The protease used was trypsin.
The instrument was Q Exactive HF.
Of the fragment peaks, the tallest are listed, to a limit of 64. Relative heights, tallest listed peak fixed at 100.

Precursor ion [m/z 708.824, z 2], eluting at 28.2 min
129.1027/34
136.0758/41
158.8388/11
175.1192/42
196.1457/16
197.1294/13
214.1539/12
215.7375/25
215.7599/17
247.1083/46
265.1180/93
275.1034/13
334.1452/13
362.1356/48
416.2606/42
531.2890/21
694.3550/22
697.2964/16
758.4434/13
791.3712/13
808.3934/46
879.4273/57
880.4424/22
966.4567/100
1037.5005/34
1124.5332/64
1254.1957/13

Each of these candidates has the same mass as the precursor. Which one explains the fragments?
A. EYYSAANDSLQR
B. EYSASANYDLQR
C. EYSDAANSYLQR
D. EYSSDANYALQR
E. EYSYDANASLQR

EYSASANYDLQR, choice B. Matched b and y ions: 3 for A, 9 for B, 4 for C, 4 for D and 4 for E.

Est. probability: 99%
Marked peaks: 175.1192 is y1 +R, 416.2606 is y3 +LQ, 531.2890 is y4 +D, 694.3550 is y5 +Y, 808.3934 is y6 +N, 879.4273 is y7 +A, 966.4567 is y8 +S, 1037.5005 is y9 +A, 1124.5332 is y10 +S, 791.3712 is y6-NH3, 275.1034 is b2-H2O, 362.1356 is b3-H2O, 265.1180 is a2, 136.0758 is immonium Y